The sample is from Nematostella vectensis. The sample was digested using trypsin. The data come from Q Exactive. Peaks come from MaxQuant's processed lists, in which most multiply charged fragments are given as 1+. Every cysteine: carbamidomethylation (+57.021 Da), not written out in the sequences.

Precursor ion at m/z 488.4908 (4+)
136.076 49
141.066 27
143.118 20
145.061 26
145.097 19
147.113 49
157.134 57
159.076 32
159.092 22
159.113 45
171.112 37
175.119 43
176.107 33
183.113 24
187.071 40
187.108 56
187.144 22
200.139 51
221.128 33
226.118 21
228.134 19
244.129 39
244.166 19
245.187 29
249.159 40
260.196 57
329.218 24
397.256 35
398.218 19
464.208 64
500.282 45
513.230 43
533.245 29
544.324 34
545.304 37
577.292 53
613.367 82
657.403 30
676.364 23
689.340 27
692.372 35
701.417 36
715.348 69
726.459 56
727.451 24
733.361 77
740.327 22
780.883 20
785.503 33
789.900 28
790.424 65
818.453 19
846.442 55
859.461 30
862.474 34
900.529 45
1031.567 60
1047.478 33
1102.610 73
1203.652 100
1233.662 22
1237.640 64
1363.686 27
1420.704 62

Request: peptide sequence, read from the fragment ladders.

Precursor record: m/z 488.4908 | charge 4+ | neutral mass 1949.934 Da.

The y-ion series, read from the C-terminus, with a start of 19.018 (water plus a proton):
y1 147.113: +128.095 = K
y2 260.196: +113.083 = L/I
y3 397.256: +137.060 = H
y4 544.324: +147.068 = F
y5 657.403: +113.079 = L/I
y6 785.503: +128.100 = K
y7 900.529: +115.026 = D
y8 1031.567: +131.038 = M
y9 1102.610: +71.043 = A
y10 1203.652: +101.042 = T
y11 1363.686: +160.034 = C(+57.02)
y12 1420.704: +57.018 = G
Delta (MH+ - last y): 530.24 = residues not identified by this step

Take a proton (1.007) as the start and read the b series from the N-terminus:
b2 187.108: +186.101 = a gap, perhaps S + V
b3 244.129: +57.021 = G

b 244.129 plus y 1420.704 differs from the neutral mass plus two protons by 287.12 = a gap, perhaps T + W

These steps get as far as <gap 186.101>G<gap 287.12>GCTAMDKLFHLK, leaving the gaps open. L = Leu or Ile.

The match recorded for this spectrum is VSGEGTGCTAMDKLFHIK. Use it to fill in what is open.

186.101 Da is VS, whose residues add up to 186.100.
287.12 Da is EGT, whose residues add up to 287.112.
Calculated mass 1949.934 Da; observed 1949.934 Da.

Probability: 99%
Assignments: 147.113: y1, 159.113: a2, 187.108: b2, 226.118: b3-H2O, 244.129: b3, 260.196: y2, 397.256: y3, 398.218: internal LFH, 513.230: b6-H2O, 544.324: y4, 657.403: y5, 780.883: y14-H2O²⁺, 785.503: y6, 789.900: y14²⁺, 900.529: y7, 1031.567: y8, 1102.610: y9, 1203.652: y10, 1363.686: y11, 1420.704: y12